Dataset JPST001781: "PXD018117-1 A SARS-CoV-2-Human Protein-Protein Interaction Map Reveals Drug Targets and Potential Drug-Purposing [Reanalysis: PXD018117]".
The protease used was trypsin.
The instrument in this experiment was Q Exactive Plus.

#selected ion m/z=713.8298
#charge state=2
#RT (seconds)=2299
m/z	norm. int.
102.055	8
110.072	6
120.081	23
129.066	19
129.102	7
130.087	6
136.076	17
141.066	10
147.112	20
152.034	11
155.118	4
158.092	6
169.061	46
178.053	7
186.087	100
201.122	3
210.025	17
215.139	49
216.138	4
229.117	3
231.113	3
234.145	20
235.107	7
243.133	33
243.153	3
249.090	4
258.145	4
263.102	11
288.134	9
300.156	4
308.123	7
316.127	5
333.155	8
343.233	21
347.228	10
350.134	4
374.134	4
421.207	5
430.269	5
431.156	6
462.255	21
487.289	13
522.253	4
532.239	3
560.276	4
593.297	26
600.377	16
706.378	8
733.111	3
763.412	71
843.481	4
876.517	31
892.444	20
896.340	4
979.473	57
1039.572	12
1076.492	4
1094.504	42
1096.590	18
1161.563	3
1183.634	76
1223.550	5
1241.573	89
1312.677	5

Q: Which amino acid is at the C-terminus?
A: It is lysine (K).

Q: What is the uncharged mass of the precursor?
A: The value is 1425.645 Da, the product of (m/z − 1.00728) and 2.

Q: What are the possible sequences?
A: GQFDSEGLMDLSK (99%)

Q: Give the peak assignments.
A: y1 = 147.112, y2 = 234.145, y3 = 347.228, y4 = 462.255, y5 = 593.297, y6 = 706.378, y8 = 892.444, y9 = 979.473, y10 = 1094.504, y11 = 1241.573, b2 = 186.087, b3 = 333.155, y1-H2O = 129.102, y1-NH3 = 130.087, y10-H2O = 1076.492, y11-H2O = 1223.550, b2-NH3 = 169.061, b3-NH3 = 316.127, b4-NH3 = 431.156, a2 = 158.092, int LS = 201.122, int DL = 229.117, int FD-CO = 235.107, int FD = 263.102, int EGL = 300.156, int FDS = 350.134, E immonium = 102.055, F immonium = 120.081
Probably mixed in: LESGYLYLGSPVK, charge 2, m/z 713.38; its peaks: b2 = 243.133, y3 = 343.233, y4 = 430.269, y5 = 487.289, y8 = 876.517, y11 = 1183.634, y12 = 1312.677